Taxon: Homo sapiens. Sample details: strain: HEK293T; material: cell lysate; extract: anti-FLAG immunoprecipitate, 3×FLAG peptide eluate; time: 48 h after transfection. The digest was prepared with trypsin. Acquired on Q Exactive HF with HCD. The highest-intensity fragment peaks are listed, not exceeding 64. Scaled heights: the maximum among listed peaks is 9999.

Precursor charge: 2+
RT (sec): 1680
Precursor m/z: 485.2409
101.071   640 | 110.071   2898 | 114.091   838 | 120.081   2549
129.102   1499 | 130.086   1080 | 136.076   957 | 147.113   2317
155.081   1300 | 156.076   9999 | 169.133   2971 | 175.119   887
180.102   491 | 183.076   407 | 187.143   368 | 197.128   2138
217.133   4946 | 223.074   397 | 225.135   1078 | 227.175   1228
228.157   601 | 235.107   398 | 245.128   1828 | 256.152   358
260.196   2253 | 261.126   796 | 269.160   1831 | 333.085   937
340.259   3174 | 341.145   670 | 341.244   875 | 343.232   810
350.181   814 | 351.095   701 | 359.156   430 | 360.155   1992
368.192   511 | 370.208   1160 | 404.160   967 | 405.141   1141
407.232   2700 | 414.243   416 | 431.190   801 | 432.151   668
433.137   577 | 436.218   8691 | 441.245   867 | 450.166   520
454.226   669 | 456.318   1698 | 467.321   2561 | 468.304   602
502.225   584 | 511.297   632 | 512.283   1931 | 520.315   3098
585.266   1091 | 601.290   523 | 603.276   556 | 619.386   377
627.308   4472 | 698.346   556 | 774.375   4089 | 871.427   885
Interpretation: QAC[+47.9847]VLM[+15.9949]IK, 0.90
Modifications: trioxidation on C3 and oxidation on M6
Molecular formula: C39H72N10O14S2
Bond coverage: 5 of 7
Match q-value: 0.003
Protein match: Myosin-9 (MYH9, P35579)
Position in protein: 738-745
Observed mass: 968.467 Da
Order taken from the database: Q1-C3
Marked peaks:
101.071 → a1
129.102 → y1-H2O
130.086 → y1-NH3
147.113 → y1
183.076 → b2-NH3
260.196 → y2
333.085 → b3-H2O
343.232 → y3-CH4SO
351.095 → b3
407.232 → y3
432.151 → b4-H2O
433.137 → b4-NH3
450.166 → b4
456.318 → y4-CH4SO
520.315 → y4
619.386 → y5